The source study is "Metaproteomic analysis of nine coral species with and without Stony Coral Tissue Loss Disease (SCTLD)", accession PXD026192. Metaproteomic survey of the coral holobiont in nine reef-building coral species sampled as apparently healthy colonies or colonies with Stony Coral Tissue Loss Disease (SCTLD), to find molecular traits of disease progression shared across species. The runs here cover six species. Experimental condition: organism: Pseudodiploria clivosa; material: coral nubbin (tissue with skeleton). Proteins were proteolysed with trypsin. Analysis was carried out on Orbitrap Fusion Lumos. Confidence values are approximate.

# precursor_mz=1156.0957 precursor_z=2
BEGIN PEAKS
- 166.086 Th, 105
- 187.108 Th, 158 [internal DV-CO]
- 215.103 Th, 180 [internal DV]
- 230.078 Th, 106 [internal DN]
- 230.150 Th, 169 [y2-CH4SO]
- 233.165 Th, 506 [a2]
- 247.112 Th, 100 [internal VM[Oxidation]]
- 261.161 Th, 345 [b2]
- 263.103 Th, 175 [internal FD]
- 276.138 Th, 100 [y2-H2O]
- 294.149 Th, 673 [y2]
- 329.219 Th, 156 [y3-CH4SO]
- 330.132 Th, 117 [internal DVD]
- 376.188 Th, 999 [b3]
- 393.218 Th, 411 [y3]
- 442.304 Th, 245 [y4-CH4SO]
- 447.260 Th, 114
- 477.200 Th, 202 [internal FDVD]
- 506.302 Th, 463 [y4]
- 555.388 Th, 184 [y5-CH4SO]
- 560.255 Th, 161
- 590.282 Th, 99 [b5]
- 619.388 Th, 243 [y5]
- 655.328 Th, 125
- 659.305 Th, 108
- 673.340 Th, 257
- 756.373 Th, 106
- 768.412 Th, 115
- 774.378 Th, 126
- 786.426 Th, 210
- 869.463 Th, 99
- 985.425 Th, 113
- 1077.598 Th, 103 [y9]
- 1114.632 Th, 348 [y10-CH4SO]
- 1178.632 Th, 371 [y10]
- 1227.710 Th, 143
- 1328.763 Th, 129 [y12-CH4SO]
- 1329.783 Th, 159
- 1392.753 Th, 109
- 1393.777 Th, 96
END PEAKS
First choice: IFDVDNSQTITTDELLLVM[Oxidation]K
Match probability: 99%
PTMs: oxidation on M19
Formula: C101H167N23O36S
Mass error: +4.5 ppm
Explained intensity: 75%
Stretches of unproven order: I1-F2, V4-D5, N6-I10, T12-L15, M19-K20